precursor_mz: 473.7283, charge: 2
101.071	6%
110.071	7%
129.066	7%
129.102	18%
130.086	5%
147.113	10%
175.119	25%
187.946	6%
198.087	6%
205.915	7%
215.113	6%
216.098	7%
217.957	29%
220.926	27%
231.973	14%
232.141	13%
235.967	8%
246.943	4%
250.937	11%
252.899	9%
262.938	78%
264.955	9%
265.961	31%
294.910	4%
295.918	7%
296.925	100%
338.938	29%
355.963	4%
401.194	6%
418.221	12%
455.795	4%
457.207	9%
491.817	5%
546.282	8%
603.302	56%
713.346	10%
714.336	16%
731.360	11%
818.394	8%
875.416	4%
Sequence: AGSQGQWGR
Chance of being right: 0.99
Other possibilities: none
Calculated monoisotopic mass: 945.4417 Da
Precursor error: +0.4 ppm
Intensity explained: 30%
Bond coverage: 8 of 8
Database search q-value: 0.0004
Protein: 7-dehydrocholesterol reductase (Dhcr7, O88455)
Position in protein: 19-27
Measured neutral mass: 945.442 Da
Residues the ladder does not order: none
Assigned peaks:
175.119 y1
232.141 y2
418.221 y3
546.282 y4
603.302 y5
731.360 y6
818.394 y7
875.416 y8
129.066 b2
216.098 b3
215.113 y2-NH3
401.194 y3-NH3
714.336 y6-NH3
198.087 b3-H2O
101.071 a2

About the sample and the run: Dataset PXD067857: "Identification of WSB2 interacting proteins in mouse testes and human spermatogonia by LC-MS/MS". Organisms in this study: Homo sapiens and Mus musculus. Sample conditions: material: testis lysate; treatment: anti-WSB2 pull-down. Enzyme: trypsin. The mass spectrometer was Orbitrap Fusion Lumos. Peaks come from MaxQuant's processed lists, in which most multiply charged fragments are given as 1+.